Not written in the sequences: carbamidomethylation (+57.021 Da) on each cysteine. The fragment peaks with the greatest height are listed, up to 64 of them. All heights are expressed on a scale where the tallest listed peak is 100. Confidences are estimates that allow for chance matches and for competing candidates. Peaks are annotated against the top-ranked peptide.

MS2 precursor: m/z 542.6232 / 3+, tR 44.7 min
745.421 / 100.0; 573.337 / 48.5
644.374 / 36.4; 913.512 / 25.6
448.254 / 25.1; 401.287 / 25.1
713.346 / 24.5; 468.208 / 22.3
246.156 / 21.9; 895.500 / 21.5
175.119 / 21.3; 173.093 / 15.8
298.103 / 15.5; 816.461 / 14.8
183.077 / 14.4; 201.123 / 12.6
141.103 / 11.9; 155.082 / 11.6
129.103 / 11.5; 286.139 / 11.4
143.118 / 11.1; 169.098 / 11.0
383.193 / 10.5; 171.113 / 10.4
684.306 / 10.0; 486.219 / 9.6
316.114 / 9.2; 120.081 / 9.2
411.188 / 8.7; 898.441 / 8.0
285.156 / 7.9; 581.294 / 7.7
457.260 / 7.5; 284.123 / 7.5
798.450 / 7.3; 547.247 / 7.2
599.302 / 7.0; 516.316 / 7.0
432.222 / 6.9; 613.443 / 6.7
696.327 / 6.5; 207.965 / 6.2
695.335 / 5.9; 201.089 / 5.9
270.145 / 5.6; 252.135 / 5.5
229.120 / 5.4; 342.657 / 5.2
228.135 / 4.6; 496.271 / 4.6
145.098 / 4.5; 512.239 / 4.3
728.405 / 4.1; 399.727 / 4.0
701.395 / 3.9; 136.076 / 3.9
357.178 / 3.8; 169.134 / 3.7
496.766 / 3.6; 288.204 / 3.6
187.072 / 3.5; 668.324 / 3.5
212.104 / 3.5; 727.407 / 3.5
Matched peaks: {"y1": 175.119, "y2": 288.204, "y3": 401.287, "y4": 516.316, "y5": 573.337, "y6": 644.374, "y7": 745.421, "y8": 816.461, "y9": 913.512, "y9(2+)": 457.260, "b2": 201.089, "b3": 316.114, "b5": 486.219, "b6": 599.302, "b7": 713.346, "y7-18": 727.407, "y8-18": 798.450, "y8-18(2+)": 399.727, "y9-18": 895.500, "y9-18(2+)": 448.254, "b2-18": 183.077, "b3-18": 298.103, "b4-18": 411.188, "b5-18": 468.208, "b6-18": 581.294, "b7-18": 695.335, "b7-17": 696.327, "a2": 173.093, "internal-PA-28": 141.103, "internal-LG-28": 143.118, "internal-PA": 169.098, "internal-LG": 171.113, "internal-AD": 187.072, "internal-DL-28": 201.123, "internal-NP": 212.104, "internal-LN": 228.135, "internal-DL": 229.120, "internal-PAT-18": 252.135, "internal-PAT": 270.145, "internal-GLN": 285.156, "internal-DLG": 286.139, "internal-ADLG": 357.178}
Possible sequences:
1. EADLGLNPATAGDLIR | very high
Molecular formula: C69H116N20O25
Error: +3.5 ppm
Matched intensity: 79%
Bond coverage: 13 of 15
Observed mass: 1624.848 Da

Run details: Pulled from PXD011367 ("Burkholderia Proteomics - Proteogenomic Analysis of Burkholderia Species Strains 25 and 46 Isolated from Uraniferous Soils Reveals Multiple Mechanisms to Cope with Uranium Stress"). The sample originates from Burkholderia sp. H5.7(2011). Sample details: strain: SRS-46; genome: SAMN08567954; material: cells; treatment: uranyl nitrate; dose: 1000 µM uranium; time: 1 day; medium: 4 M medium with 0.04% yeast extract. The digestion used trypsin. Run on Q Exactive.